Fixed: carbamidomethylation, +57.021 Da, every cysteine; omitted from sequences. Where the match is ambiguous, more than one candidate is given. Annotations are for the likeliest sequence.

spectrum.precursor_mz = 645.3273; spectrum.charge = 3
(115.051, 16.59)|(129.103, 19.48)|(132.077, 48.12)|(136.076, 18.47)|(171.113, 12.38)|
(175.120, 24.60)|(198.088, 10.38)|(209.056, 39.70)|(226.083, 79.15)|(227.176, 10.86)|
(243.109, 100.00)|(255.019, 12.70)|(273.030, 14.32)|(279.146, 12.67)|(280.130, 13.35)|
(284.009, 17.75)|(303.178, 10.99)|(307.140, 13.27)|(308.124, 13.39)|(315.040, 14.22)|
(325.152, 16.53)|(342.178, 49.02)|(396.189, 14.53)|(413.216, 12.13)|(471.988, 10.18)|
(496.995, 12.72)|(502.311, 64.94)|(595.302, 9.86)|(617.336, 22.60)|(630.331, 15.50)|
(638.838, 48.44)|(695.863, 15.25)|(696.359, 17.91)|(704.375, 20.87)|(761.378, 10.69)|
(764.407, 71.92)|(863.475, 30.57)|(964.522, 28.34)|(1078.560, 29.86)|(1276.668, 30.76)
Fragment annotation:
y9: 1078.560
y11: 1276.668
y11(2+): 638.838
y12(2+): 695.863
y13(2+): 761.378
b2: 243.109
b3: 342.178
b4: 413.216
y11-NH3(2+): 630.331
b2-NH3: 226.083
b3-NH3: 325.152
b4-NH3: 396.189
y12(2+) iso1: 696.359
Sequence: NQVAMNPTN[Deamidated]TIFDAKRL - 90%
PTMs: deamidation on N9 | Formula: C83H136N24O27S | Intensity explained: 42% | Backbone bonds with an ion: 6 of 16 | Precursor neutral mass: 1932.960 Da

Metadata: This one is from Homo sapiens. Fragmentation by HCD.